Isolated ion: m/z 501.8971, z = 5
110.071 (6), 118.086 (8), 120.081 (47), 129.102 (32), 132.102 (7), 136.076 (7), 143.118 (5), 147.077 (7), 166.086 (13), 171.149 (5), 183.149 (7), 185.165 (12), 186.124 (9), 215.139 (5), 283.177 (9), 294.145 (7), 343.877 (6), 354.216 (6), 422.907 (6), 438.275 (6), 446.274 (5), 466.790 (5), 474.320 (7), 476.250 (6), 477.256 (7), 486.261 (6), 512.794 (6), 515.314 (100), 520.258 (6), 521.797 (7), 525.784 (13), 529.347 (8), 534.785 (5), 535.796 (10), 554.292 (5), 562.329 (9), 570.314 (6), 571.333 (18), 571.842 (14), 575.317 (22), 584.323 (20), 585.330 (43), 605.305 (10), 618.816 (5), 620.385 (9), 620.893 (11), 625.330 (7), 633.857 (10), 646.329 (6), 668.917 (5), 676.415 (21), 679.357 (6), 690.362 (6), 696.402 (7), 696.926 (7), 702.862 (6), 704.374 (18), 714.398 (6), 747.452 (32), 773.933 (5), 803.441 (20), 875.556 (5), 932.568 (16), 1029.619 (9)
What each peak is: {"120.081": "F immonium", "132.102": "y1", "186.124": "internal GK", "215.139": "a2", "283.177": "internal PGK", "343.877": "y9+++", "354.216": "internal PGKA", "422.907": "b11+++", "438.275": "y7++", "446.274": "y12+++", "466.790": "y8++", "477.256": "b8-H2O++", "486.261": "b8++", "515.314": "y9++", "529.347": "y4", "535.796": "b9++", "585.330": "b10++", "620.385": "y11++", "633.857": "b11++", "676.415": "y5", "747.452": "y6", "932.568": "y8", "1029.619": "y9"}
Best match: ELERESKVVVPPLPGKAFLRQL
Confidence: confident
Chemical formula: C115H193N31O31
Theoretical neutral mass: 2504.4479 Da
Mass error: +0.5 ppm
Intensity explained: 50%
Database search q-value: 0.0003
Protein match: Sorting nexin-3 (SNX3, O60493)
Residues: 80-101
Protein's organism: Homo sapiens
Neutral mass: 2504.449 Da
Residues whose order the peaks leave open: E1-V8, P12-L13, L19-Q21

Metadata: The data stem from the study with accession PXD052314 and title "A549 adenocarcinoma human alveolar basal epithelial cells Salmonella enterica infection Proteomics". The study's record names Escherichia coli and Homo sapiens. Recorded for this sample: strain: A549; material: cells. No protease was used to prepare these peptides. Fragmentation: HCD; instrument: Orbitrap Exploris 480.